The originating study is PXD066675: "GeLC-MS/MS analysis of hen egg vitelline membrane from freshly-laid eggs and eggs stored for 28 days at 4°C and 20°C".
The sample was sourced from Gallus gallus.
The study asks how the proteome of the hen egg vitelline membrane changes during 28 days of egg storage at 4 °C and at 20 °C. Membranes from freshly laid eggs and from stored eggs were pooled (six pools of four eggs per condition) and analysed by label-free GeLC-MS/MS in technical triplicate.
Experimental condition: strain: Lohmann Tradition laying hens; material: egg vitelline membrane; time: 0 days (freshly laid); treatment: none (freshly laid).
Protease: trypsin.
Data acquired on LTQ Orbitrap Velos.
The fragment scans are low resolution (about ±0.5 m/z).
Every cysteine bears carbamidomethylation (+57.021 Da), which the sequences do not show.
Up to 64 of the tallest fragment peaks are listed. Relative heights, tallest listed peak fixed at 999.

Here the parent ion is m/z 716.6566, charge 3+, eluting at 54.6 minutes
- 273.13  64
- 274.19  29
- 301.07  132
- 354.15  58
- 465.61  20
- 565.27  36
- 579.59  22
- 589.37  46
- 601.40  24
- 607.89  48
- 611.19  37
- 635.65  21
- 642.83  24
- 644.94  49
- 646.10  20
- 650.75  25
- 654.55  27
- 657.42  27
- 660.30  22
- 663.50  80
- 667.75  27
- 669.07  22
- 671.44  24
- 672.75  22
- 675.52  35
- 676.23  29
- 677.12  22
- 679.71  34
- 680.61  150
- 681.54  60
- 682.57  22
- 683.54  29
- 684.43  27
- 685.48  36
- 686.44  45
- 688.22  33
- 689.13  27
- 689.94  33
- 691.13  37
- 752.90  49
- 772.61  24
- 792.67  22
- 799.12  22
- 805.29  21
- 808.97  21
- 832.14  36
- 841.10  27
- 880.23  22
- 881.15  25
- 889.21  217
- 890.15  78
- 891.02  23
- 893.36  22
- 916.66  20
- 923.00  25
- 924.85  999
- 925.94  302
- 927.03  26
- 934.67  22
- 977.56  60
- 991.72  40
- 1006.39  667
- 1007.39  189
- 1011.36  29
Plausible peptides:
* HYACIQRVEGYCSWYR (near certain)
Elemental formula: C95H134N28O26S2; Intensity explained: 49%; Protein: Metalloproteinase inhibitor 3 (TIMP3, P26652); Position in protein: 182-197; Taxon: Gallus gallus; Precursor neutral mass: 2146.948 Da
Fragment assignments: [(611.19, "y4+"), (889.21, "y13++"), (924.85, "y14++"), (1006.39, "y15++"), (301.07, "b2+"), (680.61, "b11-H2O++ or b11-NH3++")]